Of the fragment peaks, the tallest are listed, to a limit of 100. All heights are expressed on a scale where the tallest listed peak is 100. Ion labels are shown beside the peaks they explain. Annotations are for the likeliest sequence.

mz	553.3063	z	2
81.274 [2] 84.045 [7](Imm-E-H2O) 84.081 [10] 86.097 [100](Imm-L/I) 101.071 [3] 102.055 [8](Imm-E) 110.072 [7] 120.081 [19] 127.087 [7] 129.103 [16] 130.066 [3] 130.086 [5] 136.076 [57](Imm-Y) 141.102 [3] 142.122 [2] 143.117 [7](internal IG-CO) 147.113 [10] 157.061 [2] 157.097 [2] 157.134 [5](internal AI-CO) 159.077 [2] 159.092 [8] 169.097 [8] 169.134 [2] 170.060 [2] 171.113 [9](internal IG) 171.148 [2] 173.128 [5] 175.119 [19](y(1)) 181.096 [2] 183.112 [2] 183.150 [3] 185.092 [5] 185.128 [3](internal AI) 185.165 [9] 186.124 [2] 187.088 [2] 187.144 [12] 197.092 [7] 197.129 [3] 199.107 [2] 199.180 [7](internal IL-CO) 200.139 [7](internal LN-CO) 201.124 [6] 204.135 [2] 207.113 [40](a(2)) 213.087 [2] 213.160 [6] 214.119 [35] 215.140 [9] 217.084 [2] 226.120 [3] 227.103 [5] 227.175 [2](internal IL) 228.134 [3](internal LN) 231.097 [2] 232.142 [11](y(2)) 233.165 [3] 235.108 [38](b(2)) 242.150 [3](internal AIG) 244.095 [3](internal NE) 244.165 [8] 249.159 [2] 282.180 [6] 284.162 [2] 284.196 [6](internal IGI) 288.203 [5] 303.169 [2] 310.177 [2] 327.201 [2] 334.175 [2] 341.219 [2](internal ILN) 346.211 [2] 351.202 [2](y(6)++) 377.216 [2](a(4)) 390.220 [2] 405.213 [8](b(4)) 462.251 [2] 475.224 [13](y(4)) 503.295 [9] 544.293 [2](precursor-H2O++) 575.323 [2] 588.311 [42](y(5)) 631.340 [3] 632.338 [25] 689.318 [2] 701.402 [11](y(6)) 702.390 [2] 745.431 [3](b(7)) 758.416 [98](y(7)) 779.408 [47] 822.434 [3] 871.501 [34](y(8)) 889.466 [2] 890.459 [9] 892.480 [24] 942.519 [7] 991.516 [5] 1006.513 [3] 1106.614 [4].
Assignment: YAIGILNEGR - 99%
Molecular formula: C49H80N14O15; Monoisotopic mass: 1104.5928 Da; Precursor error: +4.8 ppm; Intensity explained: 57%; Bonds covered: 8 of 9; From protein: short-chain 2-methylacyl-CoA dehydrogenase (SMACR_04665, A0A8S8ZVA9); Position in protein: 283-292; Residues the ladder does not order: Y1-A2

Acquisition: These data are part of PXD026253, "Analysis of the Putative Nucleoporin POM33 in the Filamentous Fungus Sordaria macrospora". Derived from Sordaria macrospora. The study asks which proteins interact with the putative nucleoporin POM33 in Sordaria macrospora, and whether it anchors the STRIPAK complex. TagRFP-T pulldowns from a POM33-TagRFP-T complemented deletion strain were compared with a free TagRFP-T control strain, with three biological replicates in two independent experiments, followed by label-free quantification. Sample conditions: material: mycelium; medium: biomalt maize medium (BMM), liquid; time: 3 days growth; extract: anti-TagRFP-T pulldown, in-gel tryptic digest. Digestion: trypsin. Recorded on Q Exactive HF. Fragment peaks have been charge-reduced to 1+ wherever their charge could be determined.